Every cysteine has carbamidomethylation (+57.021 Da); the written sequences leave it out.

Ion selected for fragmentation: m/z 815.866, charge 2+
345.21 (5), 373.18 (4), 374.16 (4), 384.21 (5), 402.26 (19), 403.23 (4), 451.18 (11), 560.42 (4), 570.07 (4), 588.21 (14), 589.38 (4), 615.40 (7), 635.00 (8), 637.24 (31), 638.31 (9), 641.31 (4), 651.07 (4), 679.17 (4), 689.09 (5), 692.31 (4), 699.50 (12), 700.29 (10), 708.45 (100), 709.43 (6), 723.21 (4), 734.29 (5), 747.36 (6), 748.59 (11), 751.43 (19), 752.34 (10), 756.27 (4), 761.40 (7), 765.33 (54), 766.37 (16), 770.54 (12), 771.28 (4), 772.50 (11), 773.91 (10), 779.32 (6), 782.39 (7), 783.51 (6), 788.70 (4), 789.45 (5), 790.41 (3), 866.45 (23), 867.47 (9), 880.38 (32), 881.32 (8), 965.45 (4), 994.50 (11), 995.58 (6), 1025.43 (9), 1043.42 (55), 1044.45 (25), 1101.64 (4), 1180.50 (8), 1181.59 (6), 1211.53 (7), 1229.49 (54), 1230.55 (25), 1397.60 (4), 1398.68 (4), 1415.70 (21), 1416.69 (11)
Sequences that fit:
1. SKWWYDKGECGSK (prob. 99%)
Mods: only the fixed ones | Elemental formula: C73H103N19O22S | Share of listed intensity explained: 80% | Bond coverage: 8 of 12 | Neutral mass: 1629.717 Da
Labelled peaks: 708.45 is y(11) 2+; 1043.42 is y(9); 1229.49 is y(10); 765.33 is y(7); 880.38 is y(8); 637.24 is y(6); 1230.55 is y(10) 13C; 1044.45 is y(9) 13C; 866.45 is b(6); 1415.70 is y(11); 751.43 is b(5); 402.26 is b(3); 766.37 is y(7) 13C; 588.21 is b(4); 699.50 is b(11) 2+ or y(11)-H2O 2+; 451.18 is y(4); 1416.69 is y(11) 13C; 772.50 is y(12) 2+; 994.50 is b(7); 752.34 is b(5) 13C; 1025.43 is y(9)-H2O; 867.47 is b(6) 13C; 638.31 is y(6) 13C; 1180.50 is b(9); 881.32 is y(8) 13C; 615.40 is y(10) 2+; 1211.53 is y(10)-H2O; 747.36 is y(7)-H2O; 1181.59 is b(9) 13C; 995.58 is b(7) 13C; 734.29 is b(5)-NH3; 384.21 is b(3)-H2O; 589.38 is b(4) 13C; 560.42 is a(4); 403.23 is b(3) 13C

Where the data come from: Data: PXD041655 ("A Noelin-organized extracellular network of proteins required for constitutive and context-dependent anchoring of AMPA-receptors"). Organisms in this study: Mus musculus and Rattus norvegicus. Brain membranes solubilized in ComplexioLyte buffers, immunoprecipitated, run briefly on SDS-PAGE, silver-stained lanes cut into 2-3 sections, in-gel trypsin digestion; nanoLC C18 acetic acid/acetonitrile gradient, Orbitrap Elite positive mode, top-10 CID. Sample conditions: method: Orbitrap Elite, nanoLC-MS/MS, CID top-10, positive; genotype: Noelin-1/2/3 triple knockout; treatment: affinity purification with anti-GluA1-4 antibody mix. Enzymatic digestion was performed using trypsin. Fragmentation type: CID. Low-resolution MS/MS; allow 0.5 m/z on fragment masses.